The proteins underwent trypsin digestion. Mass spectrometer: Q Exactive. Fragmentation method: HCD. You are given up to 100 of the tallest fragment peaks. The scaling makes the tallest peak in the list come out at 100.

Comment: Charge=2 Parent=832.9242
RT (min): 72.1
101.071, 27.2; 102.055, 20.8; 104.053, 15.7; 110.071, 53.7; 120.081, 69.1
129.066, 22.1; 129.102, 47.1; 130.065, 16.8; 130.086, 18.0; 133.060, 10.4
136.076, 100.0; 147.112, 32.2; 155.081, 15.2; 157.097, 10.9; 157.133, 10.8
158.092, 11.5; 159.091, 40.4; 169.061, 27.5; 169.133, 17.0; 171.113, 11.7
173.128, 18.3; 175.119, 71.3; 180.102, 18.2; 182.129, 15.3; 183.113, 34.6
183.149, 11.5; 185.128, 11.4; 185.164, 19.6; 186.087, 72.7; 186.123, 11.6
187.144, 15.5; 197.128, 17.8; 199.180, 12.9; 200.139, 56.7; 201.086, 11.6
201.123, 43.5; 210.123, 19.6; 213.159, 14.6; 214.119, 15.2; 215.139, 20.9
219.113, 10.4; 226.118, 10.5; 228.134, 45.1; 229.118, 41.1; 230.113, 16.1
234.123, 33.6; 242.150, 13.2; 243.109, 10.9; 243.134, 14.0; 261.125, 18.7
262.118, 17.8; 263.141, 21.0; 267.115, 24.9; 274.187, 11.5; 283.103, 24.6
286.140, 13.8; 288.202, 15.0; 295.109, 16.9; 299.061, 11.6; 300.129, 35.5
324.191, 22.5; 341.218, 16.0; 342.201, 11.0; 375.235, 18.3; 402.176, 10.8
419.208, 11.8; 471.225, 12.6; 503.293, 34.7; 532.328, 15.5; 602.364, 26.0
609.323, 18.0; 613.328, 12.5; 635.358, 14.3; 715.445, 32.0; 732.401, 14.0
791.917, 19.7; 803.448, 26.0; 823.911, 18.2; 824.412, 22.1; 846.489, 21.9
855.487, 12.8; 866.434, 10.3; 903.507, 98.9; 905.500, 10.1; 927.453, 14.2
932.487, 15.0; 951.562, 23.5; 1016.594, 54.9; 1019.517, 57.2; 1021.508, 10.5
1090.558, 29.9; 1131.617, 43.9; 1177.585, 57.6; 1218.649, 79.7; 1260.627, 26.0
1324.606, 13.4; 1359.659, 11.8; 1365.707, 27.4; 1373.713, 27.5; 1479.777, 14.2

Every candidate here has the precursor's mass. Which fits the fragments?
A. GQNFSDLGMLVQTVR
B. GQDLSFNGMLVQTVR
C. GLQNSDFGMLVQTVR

Answer: A
Tally of matched b and y ions: 14 for A, 10 for B and 9 for C.

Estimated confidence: almost certain
Identified fragments:
mz,ion
101.071,immonium Q
104.053,immonium M
120.081,immonium F
158.092,a2+
169.061,b2-NH3+
175.119,y1+
186.087,b2+
274.187,y2+
283.103,b3-NH3+
286.140,int DLG
300.129,b3+
341.218,int LVQ
375.235,y3+
503.293,y4+
602.364,y5+
715.445,y6+
823.911,precursor-H2O++
824.412,precursor-NH3++
846.489,y7+
903.507,y8+
1016.594,y9+
1131.617,y10+
1218.649,y11+
1365.707,y12+